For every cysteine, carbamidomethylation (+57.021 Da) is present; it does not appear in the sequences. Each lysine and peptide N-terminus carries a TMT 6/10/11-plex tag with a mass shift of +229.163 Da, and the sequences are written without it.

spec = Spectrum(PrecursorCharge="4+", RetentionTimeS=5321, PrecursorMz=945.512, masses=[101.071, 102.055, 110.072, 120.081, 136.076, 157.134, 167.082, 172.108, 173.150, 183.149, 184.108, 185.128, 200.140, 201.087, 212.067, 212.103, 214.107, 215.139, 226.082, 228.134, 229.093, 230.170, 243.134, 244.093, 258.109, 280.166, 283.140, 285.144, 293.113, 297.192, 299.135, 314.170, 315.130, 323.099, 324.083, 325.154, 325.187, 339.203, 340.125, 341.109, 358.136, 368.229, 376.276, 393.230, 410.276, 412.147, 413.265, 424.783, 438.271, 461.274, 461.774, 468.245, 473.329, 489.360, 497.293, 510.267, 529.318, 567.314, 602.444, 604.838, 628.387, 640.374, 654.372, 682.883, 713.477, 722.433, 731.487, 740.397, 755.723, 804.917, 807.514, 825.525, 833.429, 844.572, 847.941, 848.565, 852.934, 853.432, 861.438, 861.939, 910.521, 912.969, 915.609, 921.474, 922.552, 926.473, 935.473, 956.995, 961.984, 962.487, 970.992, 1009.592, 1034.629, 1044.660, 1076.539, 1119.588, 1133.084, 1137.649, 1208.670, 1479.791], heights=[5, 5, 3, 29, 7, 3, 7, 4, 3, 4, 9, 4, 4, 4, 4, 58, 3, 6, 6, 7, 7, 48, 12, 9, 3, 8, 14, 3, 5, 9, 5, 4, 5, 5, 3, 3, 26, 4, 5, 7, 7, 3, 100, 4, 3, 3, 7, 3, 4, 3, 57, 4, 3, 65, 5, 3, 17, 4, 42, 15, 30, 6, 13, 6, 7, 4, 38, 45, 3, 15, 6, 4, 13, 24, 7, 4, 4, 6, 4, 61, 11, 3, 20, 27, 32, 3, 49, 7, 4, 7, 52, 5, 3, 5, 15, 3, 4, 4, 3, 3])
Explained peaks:
376.276,y1 +K
489.360,y2 +L
602.444,y3 +L
731.487,y4 +E
844.572,y5 +L
915.609,y6 +A
1044.660,y7 +E
393.230,b1 +Y
807.514,b3 +GK
461.774,b4++ +D
497.293,b5++ +A
1208.670,b7 +TN
604.838,b7++
654.372,b8++ +V
682.883,b9++ +G
1479.791,b10 +D
740.397,b10++
804.917,b11++ +E
833.429,b12++ +G
861.939,b13++ +G
935.473,b14++ +F
970.992,b15++ +A
1076.539,b17++ +PN
1133.084,b18++ +I
713.477,y4-H2O
852.934,b13-H2O++
853.432,b13-NH3++
926.473,b14-H2O++
961.984,b15-H2O++
962.487,b15-NH3++
157.134,AL-CO internal
184.108,PN-CO internal
185.128,AL internal
200.140,NI-CO internal
201.087,EA internal
212.103,PN internal
215.139,LE-CO internal
226.082,EN-H2O internal
228.134,NI internal
229.093,NN internal
243.134,LE internal
244.093,EN internal
283.140,APN internal
314.170,EAL internal
315.130,NEA internal
325.187,PNI internal
340.125,ENN-H2O internal
358.136,ENN internal
438.271,PNIL internal
567.314,PNILE internal
102.055,E immonium
120.081,F immonium
136.076,Y immonium
230.170,tag ion
Ranked matches:
#1 YGKDATNVGDEGGFAPNILENNEALELLK | high
Modifications: only the fixed ones; Molecular formula: C159[13C]12H271N38[15N]3O54; Monoisotopic mass: 3778.0034 Da; Share of listed intensity explained: 77%; Cleavages seen: 22 of 28; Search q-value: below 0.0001; Source protein: Beta-enolase (Eno3, P21550); Residues: 200-228; Precursor neutral mass: 3778.019 Da; Residues the ladder does not order: G2-K3, T6-N7, P16-N17, L19-N22

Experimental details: Derived from Mus musculus. Recorded for this sample: material: skeletal muscle. Digestion enzyme: trypsin. Acquired on Q Exactive HF.